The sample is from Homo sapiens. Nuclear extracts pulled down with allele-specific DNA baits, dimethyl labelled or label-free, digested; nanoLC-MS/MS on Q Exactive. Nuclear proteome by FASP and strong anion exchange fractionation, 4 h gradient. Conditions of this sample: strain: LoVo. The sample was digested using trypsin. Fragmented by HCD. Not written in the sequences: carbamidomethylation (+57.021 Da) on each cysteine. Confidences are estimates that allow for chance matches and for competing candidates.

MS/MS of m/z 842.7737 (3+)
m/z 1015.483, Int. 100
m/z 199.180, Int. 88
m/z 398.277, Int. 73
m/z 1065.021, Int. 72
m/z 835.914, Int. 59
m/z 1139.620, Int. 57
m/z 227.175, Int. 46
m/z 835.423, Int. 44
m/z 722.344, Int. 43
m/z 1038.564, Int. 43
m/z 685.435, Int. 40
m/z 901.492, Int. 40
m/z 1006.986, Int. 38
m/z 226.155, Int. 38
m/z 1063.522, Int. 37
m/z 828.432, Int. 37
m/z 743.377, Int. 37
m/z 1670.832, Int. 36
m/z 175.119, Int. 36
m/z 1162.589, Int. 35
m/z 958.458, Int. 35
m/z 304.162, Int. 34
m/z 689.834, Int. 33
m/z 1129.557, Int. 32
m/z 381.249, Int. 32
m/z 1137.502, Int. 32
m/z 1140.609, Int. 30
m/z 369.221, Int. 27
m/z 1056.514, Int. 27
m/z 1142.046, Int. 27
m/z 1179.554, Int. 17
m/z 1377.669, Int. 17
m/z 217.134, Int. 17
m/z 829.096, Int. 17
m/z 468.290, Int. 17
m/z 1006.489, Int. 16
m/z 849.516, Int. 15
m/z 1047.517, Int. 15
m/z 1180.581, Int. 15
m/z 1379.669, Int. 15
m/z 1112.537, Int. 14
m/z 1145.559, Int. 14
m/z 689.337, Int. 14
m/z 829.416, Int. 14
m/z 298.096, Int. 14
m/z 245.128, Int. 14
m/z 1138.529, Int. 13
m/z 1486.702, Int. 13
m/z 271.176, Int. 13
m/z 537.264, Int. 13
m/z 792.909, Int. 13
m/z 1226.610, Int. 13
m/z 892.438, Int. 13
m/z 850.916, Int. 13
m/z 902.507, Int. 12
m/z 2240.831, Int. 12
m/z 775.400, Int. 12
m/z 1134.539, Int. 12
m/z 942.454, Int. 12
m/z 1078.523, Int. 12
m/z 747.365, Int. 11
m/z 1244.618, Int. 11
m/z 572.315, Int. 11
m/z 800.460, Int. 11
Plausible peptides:
1) [Carbamyl]-LIKVNDTDVTNMTHTDAVNLLR [99%]
Molecular formula: C106H180N32O37S
Monoisotopic mass: 2525.2908 Da
Error: +3.4 ppm
Protein: Tyrosine-protein phosphatase non-receptor type 13 (PTPN13, Q12923)
Observed mass: 2525.299 Da
Residues whose order the peaks leave open: L1-K3, D6-D8, T10-M12, H14-T15, A17-V18
Interpreted peaks:
mz,ion
175.119,y1
685.435,y6
800.460,y7
1038.564,y9
1139.620,y10
743.377,y13++
792.909,y14++
958.458,y17++
1015.483,y18++
1065.021,y19++
398.277,b3
1006.489,b18++
1063.522,b19++
271.176,y2-NH3
892.438,y16-NH3++
1056.514,y19-NH3++
381.249,b3-NH3